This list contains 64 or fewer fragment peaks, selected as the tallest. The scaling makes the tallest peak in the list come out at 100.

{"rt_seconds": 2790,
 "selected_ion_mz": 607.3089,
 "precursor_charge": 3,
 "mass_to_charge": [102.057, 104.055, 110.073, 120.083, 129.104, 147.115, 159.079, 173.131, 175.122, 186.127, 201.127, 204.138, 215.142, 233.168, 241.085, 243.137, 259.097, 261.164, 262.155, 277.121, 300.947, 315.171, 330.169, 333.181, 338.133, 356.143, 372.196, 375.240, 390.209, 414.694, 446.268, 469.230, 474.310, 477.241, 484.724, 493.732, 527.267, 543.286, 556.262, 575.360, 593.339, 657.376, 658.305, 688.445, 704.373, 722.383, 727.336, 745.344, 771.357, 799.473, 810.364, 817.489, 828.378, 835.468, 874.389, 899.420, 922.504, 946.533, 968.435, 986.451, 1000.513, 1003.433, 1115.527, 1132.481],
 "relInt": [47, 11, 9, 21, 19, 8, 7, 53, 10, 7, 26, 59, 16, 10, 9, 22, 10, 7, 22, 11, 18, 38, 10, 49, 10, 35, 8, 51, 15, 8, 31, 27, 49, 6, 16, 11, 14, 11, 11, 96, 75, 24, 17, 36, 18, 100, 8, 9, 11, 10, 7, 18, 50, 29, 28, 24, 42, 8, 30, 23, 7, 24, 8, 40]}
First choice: KGDELDSEEELTVLSR
Match confidence: 0.99
Also possible: none found
Modified residues: none
Elemental formula: C75H126N20O32
Monoisotopic mass: 1818.8847 Da
Mass error: +11.1 ppm
Intensity explained: 31%
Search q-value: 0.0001
Taxon: Brochothrix thermosphacta
Precursor neutral mass: 1818.905 Da
Order not fixed by the main ion series: K1-G2, D3-L5, D6-S7
Peak labels:
575.360	y5
375.240	y3
474.310	y4
102.057	E immonium
1132.481	b10
688.445	y6
874.389	b8
1003.433	b9
262.155	y2
817.489	y7
543.286	b5
175.122	y1
799.473	y7-18
745.344	b7
727.336	b7-18
946.533	y8
186.127	b2
Probably co-isolated: MSHISTGGGASLEFIEGK [z=3] - y1 147.115, y2 204.138, y3 333.181, b3 356.143, y4 446.268, b4 469.230, b5 556.262, y5 593.339, y6 722.383, b8 771.357, b9 828.378, y7 835.468, b10 899.420, y8 922.504, b11 986.451

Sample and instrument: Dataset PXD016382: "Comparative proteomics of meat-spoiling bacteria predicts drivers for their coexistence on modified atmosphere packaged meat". The sample: material: bacterial cells; medium: meat simulation medium; time: exponential growth phase. The proteins underwent trypsin digestion. Recorded with HCD fragmentation (instrument: Q Exactive HF-X).